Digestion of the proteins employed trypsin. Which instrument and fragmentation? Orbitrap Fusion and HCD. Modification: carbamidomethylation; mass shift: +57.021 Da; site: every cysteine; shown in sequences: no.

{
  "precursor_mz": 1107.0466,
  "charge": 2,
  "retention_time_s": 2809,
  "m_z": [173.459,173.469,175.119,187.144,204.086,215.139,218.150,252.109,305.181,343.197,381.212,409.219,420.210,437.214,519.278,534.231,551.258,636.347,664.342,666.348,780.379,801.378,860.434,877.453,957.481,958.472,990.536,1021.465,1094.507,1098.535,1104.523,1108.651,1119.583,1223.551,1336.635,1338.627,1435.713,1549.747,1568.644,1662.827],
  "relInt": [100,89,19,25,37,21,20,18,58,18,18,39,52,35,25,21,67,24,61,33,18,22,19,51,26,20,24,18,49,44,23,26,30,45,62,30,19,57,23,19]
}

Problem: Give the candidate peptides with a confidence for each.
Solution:
- LGEHNINVLEGNEQFVDSAK 0.99

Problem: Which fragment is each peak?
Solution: y2+ 218.150, y3+ 305.181, y4+ 420.210, y5+ 519.278, y6+ 666.348, y10+ 1094.507, y11+ 1223.551, y12+ 1336.635, y13+ 1435.713, y14+ 1549.747, y15+ 1662.827, y17++ 957.481, b4+ 437.214, b5+ 551.258, b6+ 664.342, b8+ 877.453, b9+ 990.536, b10+ 1119.583, b5-NH3+ 534.231, b8-NH3+ 860.434, a4+ 409.219, a6+ 636.347, prec-NH3++ 1098.535, internal HN 252.109

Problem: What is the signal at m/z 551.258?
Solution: For m/z 551.258, the assignment is b5+: the first 5 residues (LGEHN), charge 1+.

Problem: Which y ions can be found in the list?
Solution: y2, y3, y4, y5, y6, y10, y11, y12, y13, y14, y15 and y17.

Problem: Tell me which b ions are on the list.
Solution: b4, b5, b6, b8, b9 and b10.

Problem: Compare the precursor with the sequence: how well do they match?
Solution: The calculated m/z is 1107.0453, so the error is +1.2 ppm.